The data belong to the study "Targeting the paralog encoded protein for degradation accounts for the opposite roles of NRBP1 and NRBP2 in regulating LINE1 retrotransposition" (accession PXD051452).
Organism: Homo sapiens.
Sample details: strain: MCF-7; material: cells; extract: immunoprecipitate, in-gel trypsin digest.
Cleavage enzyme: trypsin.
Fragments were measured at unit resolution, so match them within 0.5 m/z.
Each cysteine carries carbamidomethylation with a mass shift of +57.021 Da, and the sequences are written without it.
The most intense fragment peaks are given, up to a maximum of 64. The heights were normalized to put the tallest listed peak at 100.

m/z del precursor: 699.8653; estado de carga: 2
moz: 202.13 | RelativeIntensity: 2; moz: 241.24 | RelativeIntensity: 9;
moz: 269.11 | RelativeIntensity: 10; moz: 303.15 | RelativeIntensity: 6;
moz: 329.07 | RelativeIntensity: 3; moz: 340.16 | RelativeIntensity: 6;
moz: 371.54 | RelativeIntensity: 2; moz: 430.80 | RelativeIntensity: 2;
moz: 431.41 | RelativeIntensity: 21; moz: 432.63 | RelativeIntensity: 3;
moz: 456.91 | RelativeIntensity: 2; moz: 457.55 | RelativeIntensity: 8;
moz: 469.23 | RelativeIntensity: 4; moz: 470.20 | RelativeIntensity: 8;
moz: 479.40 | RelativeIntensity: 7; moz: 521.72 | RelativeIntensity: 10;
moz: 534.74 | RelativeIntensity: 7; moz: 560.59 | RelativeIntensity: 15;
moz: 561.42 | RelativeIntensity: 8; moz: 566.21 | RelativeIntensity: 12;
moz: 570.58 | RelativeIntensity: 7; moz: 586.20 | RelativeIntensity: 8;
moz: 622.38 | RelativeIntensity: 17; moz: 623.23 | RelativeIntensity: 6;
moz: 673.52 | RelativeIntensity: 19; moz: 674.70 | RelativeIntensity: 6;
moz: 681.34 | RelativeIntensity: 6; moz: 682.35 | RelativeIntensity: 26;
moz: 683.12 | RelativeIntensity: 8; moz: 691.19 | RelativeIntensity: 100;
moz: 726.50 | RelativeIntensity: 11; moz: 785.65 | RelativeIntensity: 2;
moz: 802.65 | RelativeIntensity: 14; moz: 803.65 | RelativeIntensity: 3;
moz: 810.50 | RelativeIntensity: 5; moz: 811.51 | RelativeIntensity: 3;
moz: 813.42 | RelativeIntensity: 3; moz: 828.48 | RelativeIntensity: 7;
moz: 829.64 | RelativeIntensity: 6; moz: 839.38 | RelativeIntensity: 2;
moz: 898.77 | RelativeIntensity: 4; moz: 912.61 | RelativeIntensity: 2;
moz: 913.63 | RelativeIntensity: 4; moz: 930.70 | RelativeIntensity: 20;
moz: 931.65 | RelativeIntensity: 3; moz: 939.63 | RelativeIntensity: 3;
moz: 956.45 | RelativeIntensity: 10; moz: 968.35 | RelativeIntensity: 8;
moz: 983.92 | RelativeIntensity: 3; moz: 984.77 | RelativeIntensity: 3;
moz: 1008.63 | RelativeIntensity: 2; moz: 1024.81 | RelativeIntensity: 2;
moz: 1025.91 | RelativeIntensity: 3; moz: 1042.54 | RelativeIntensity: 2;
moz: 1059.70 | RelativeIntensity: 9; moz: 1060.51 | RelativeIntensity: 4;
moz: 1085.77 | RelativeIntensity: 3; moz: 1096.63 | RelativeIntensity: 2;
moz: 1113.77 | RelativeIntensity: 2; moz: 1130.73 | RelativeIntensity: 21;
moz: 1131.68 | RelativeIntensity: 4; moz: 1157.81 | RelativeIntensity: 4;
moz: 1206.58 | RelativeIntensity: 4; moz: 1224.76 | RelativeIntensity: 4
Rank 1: (+26.02)-ELAEQELEKQR
Confidence: 0.90
Other contenders: -
Precursor error: +0.7 ppm | Explained intensity: 60% | Bond coverage: 10 of 10 | Source protein: Plectin (PLEC, Q15149) | Order taken from the database: none
Explained peaks: 431.41 -> y3 | 560.59 -> y4 | 673.52 -> y5 | 802.65 -> y6 | 930.70 -> y7 | 1059.70 -> y8 | 1130.73 -> y9 | 566.21 -> y9++ | 622.38 -> y10++ | 269.11 -> b2 | 469.23 -> b4 | 726.50 -> b6 | 1096.63 -> b9 | 1224.76 -> b10 | 785.65 -> y6-NH3 | 912.61 -> y7-H2O | 913.63 -> y7-NH3 | 1113.77 -> y9-NH3 | 241.24 -> a2 | 691.19 -> p-H2O++ | 674.70 -> y5 M+1 | 803.65 -> y6 M+1 | 931.65 -> y7 M+1 | 1060.51 -> y8 M+1 | 1131.68 -> y9 M+1